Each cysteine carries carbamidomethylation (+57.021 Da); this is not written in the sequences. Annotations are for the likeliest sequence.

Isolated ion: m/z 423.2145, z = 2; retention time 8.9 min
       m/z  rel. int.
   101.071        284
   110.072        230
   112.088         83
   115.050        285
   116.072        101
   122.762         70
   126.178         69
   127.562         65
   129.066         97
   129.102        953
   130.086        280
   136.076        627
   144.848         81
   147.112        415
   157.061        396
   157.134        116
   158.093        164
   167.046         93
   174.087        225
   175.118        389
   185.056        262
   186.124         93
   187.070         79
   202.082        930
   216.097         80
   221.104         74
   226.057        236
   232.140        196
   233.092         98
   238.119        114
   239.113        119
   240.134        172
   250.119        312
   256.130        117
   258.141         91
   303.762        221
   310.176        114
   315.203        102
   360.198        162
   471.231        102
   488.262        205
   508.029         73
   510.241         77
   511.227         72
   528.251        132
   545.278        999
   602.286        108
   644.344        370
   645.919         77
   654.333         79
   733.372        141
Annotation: 175.118 -> y1 +R, 232.140 -> y2 +G, 360.198 -> y3 +Q, 488.262 -> y4 +Q, 545.278 -> y5 +G, 644.344 -> y6 +V, 202.082 -> b2 +SN, 158.093 -> y1-17, 471.231 -> y4-17, 528.251 -> y5-17, 185.056 -> b2-17, 174.087 -> a2, 101.071 -> immonium Q, 112.088 -> immonium R-17
ID: SNVGQQGR
Confidence: 99%
Runners-up: none
Elemental formula: C32H56N14O13 | Monoisotopic mass: 844.4151 Da | Error: -0.8 ppm | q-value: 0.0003 | Observed mass: 844.414 Da

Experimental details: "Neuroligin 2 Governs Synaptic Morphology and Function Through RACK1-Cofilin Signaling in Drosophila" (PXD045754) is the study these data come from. This one is from Drosophila melanogaster. Recorded for this sample: extract: affinity pull-down. Proteins were cut into peptides with trypsin. The spectra come from Q Exactive, and fragmentation was by HCD.